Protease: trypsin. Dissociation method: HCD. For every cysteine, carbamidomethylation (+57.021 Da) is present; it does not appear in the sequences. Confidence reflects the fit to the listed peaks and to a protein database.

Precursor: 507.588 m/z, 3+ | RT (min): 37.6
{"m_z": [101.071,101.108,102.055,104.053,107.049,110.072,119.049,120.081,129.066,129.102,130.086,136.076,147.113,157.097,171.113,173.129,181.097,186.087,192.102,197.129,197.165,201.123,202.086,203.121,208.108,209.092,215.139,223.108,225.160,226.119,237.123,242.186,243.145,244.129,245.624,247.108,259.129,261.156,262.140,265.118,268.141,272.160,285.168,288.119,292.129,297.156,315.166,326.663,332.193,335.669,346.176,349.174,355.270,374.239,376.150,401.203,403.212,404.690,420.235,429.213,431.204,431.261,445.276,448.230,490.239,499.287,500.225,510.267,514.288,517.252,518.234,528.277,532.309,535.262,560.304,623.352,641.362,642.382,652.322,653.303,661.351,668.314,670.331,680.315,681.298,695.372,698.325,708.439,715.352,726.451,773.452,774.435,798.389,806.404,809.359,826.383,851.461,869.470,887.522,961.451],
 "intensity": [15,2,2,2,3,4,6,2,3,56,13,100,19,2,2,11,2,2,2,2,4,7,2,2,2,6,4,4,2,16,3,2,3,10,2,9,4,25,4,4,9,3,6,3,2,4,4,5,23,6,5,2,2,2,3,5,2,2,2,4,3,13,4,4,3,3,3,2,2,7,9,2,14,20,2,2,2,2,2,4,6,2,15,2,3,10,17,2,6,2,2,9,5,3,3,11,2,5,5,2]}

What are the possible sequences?
QRYSYQYTVANK, 0.99

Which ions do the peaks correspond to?
imm. Y 136.08, y1-H2O+ 129.10, y2+ 261.16, y3+ 332.19, b4+ 535.26, y1+ 147.11, b5+ 698.33, a5+ 670.33, a1+ 101.07, y5+ 532.31, y4+ 431.26, y1-NH3+ 130.09, int TV-CO 173.13, b6+ 826.38, y2-NH3+ 244.13, y6+ 695.37, b2-NH3+ 268.14, b4-NH3+ 518.23, int YT-H2O 247.11, b4-H2O+ 517.25, int TV 201.12, b2+ 285.17, a6+ 798.39, b3+ 448.23, int YT 265.12, y3-NH3+ 315.17, b4-H2O++ 259.13, b5-NH3+ 681.30, int YT-CO 237.12, y2-H2O+ 243.15, b6-NH3+ 809.36, int TVA 272.16, b3-NH3+ 431.20, y7-NH3+ 806.40, int YQ 292.13, y7-H2O++ 403.21, b5-H2O+ 680.32, int VA 171.11, imm. K 101.11, b6-H2O++ 404.69, a3+ 420.24, int AN 186.09

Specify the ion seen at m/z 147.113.
For m/z 147.113, the assignment is y1+: the last residue (K), charge 1+.

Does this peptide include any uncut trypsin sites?
Missed sites: 1, after R2.

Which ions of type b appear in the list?
b2, b3, b4, b5 and b6.